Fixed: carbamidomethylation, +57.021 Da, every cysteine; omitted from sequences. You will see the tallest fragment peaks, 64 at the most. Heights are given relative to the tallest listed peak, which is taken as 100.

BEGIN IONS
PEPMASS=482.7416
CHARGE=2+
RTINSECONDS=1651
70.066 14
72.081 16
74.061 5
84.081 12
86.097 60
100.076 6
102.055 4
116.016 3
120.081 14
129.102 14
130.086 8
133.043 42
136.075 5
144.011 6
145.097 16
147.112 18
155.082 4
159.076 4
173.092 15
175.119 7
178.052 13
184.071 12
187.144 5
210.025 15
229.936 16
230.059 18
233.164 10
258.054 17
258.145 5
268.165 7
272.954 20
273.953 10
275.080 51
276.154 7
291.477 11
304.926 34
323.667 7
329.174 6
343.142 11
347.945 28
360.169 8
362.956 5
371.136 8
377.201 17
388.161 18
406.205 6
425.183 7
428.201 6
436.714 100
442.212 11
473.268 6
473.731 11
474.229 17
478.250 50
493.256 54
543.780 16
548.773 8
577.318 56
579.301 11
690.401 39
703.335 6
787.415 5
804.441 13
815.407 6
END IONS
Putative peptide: CNIVTTEK
Certainty: 99%
Alternatives: none in contention
PTMs: only the fixed ones; Explained intensity: 47%; Backbone bonds with an ion: 7 of 7; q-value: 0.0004; From protein: Titin (Ttn, A2ASS6); Position in protein: 6920-6927; Protein's organism: Mus musculus; Measured neutral mass: 963.469 Da; Stretches of unproven order: none
Ion assignments: imm. L/I (86.097), y(5) (577.318), b(2) (275.080), y(4) (478.250), a(1) (133.043), y(6) (690.401), b(3) (388.161), y(1) (147.112), b(2)-NH3 (258.054), y(3) (377.201), precursor-NH3++ (474.229), imm. V (72.081), y(1)-H2O (129.102), y(7) (804.441), imm. K-NH3 (84.081), precursor-H2O++ (473.731), b(3)-NH3 (371.136), a(3) (360.169), y(1)-NH3 (130.086), y(2) (276.154), imm. T (74.061), y(2)-H2O (258.145), y(7)-NH3 (787.415), imm. E (102.055)

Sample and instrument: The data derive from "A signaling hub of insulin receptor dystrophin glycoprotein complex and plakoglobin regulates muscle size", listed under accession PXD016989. The sample originates from Mus musculus. Experimental condition: extract: anion exchange (Resource Q) protein complex fraction, SDS-PAGE lane in-gel digest. The digestion used trypsin. Acquired on Q Exactive with HCD.